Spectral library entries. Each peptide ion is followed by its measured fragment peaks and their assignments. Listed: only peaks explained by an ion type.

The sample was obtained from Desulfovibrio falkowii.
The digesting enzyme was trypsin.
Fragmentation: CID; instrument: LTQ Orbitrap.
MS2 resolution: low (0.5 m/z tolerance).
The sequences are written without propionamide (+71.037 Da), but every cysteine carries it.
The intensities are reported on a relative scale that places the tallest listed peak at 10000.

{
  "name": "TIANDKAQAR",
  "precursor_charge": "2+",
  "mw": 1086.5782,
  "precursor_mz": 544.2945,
  "Mz": [187.00, 214.89, 246.09, 374.19, 401.76, 437.20, 445.28, 446.40, 493.78, 515.06, 535.73, 573.42, 574.52, 688.41, 714.33, 785.38, 802.47, 803.40, 842.30, 843.34, 856.50, 857.37, 873.42, 874.51],
  "height": [1686, 1385, 256, 524, 844, 10000, 1737, 167, 821, 845, 3191, 1649, 278, 1348, 457, 323, 1532, 660, 375, 130, 1092, 211, 4355, 1322],
  "label": ["a2", "b2", "y2", "y3", "y7^2", "y8^2", "y4", "y4+i", "y9^2", "b5", "prec-18^2", "y5", "y5+i", "y6", "b7", "y7-17", "y7", "y7+i", "b8", "b8+i", "y8-17", "y8-17+i", "y8", "y8+i"]
}
Estimated confidence: confident